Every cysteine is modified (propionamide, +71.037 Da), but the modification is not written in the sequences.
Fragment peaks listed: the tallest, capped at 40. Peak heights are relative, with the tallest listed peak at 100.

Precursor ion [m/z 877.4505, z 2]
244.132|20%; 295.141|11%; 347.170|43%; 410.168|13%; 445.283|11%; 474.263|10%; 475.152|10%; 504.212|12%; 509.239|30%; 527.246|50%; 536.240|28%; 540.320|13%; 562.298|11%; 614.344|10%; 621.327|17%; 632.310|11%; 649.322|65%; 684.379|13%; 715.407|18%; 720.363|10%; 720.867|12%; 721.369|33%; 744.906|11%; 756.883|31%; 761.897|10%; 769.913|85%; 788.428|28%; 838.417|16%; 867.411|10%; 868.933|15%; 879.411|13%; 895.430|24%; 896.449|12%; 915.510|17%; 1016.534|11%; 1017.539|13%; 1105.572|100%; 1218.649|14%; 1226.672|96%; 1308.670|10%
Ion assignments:
y7	838.417
y8	895.430
y10	1105.572
y11	1218.649
b2	244.132
b4	536.240
b5	649.322
a5	621.327
precursor-NH3²⁺	868.933
Assignment: DKEYLPIGGLAEFCK (80%); alternatively another sequence or form (20%)

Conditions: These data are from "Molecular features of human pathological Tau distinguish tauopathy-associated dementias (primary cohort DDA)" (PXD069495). This one is from Homo sapiens. The sample: material: cerebral cortex; clinical group: chronic traumatic encephalopathy; extract: sarkosyl-insoluble fraction. Digestion of the proteins employed trypsin. Note that the instrument was timsTOF Pro.